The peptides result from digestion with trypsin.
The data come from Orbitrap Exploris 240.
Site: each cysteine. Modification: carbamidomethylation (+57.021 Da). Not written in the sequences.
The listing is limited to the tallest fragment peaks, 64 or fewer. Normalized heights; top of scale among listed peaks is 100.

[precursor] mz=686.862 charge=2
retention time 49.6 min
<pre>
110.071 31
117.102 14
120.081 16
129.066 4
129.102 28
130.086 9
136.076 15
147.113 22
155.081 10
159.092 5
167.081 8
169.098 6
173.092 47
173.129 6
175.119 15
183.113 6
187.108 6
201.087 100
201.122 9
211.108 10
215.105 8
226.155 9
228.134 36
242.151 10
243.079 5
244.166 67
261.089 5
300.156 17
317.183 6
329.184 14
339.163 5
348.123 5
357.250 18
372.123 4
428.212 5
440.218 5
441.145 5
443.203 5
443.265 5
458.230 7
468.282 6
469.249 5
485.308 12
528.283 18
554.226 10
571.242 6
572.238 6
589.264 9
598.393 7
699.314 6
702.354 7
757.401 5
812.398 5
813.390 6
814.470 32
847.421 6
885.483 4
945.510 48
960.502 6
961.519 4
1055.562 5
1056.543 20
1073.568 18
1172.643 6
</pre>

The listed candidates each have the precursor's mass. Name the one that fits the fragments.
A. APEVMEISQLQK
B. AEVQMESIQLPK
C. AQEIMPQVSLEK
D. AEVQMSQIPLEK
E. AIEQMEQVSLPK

AEVQMESIQLPK, candidate B.

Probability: 0.99
Identified fragments: 147.113 y1 | 244.166 y2 | 357.250 y3 | 485.308 y4 | 598.393 y5 | 814.470 y7 | 945.510 y8 | 1073.568 y9 | 1172.643 y10 | 201.087 b2 | 300.156 b3 | 428.212 b4 | 129.102 y1-H2O | 130.086 y1-NH3 | 226.155 y2-H2O | 468.282 y4-NH3 | 1055.562 y9-H2O | 1056.543 y9-NH3 | 528.283 y9-H2O²⁺ | 173.092 a2 | 173.129 int SI-CO | 183.113 int SI-H2O | 201.122 int SI | 228.134 int VQ | 242.151 int IQ | 243.079 int ME-H2O | 261.089 int ME | 329.184 int SIQ | 348.123 int MES